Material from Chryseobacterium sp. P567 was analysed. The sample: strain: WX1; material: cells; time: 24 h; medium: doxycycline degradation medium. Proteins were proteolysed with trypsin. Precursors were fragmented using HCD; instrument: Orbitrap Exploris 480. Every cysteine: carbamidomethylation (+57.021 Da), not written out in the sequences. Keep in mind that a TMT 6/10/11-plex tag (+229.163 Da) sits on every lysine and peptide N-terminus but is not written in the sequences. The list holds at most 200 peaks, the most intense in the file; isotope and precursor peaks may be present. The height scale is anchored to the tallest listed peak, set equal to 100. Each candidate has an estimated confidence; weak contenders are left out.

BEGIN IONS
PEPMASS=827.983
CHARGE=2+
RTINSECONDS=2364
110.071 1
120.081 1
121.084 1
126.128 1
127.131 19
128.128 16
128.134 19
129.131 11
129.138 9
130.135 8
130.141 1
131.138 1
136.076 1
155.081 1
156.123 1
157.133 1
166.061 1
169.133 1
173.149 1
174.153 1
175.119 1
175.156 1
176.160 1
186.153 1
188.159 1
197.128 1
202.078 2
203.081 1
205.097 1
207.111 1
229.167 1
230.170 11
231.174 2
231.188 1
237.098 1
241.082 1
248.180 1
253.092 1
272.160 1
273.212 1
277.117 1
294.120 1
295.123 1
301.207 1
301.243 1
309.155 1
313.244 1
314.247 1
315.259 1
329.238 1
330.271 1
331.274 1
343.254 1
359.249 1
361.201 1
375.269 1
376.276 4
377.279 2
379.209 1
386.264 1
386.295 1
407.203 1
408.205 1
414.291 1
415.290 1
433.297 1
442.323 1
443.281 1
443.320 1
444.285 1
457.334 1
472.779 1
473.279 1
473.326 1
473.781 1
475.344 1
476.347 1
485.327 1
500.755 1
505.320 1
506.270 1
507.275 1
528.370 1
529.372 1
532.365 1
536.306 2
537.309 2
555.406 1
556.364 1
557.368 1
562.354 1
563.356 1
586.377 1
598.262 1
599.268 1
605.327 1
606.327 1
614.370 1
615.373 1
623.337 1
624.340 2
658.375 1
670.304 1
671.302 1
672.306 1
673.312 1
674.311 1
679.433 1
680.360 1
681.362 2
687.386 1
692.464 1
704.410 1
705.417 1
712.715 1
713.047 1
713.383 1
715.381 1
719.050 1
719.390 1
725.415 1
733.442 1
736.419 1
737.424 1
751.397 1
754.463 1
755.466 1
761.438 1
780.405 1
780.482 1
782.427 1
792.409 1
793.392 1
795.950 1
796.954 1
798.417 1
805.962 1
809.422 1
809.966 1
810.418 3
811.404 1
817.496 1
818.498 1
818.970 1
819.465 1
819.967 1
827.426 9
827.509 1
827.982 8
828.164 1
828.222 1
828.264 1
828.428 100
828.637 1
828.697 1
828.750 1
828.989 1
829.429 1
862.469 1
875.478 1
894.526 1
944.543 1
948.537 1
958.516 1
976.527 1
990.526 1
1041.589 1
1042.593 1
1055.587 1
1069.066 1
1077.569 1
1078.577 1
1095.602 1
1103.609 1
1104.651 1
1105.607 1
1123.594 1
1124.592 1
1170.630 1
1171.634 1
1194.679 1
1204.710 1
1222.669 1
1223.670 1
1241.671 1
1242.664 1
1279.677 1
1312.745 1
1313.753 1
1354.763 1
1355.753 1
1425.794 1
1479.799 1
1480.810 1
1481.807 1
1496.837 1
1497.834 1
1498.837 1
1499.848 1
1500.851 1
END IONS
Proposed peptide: ALAEFNTFVGK (0.99)
Elemental formula: C72[13C]8H125N15[15N]2O20
Calculated monoisotopic mass: 1653.9496 Da
Intensity explained: 45%
Backbone bonds with an ion: 10 of 10
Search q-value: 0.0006
Precursor neutral mass: 1653.951 Da
Identified fragments:
y1	376.276
y2	433.297
y3	532.365
y4	679.433
y5	780.482
y6	894.526
y7	1041.589
y8	1170.630
y9	1241.671
y10	1354.763
b1	301.207
b2	414.291
b3	485.327
b4	614.370
b5	761.438
b6	875.478
b7	976.527
b8	1123.594
b9	1222.669
b10	1279.677
y1-NH3	359.249
b7-H2O	958.516
a1	273.212
a2	386.295
a3	457.334
a4	586.377
a5	733.442
a7	948.537
a8	1095.602
a9	1194.679
precursor-H2O(2+)	818.970
precursor-NH3(2+)	819.465
precursor(2+)	827.982
imm. F	120.081
tag ion	230.170
reporter	126.128
reporter	127.131
reporter	128.128
reporter	128.134
reporter	129.131
reporter	129.138
reporter	130.135
reporter	130.141
reporter	131.138
imm. F isotope	121.084
tag ion isotope	231.174
y1 isotope	377.279
b4 isotope	615.373
precursor-NH3(2+) isotope	819.967
y7 isotope	1042.593
b8 isotope	1124.592
y8 isotope	1171.634
b9 isotope	1223.670
y9 isotope	1242.664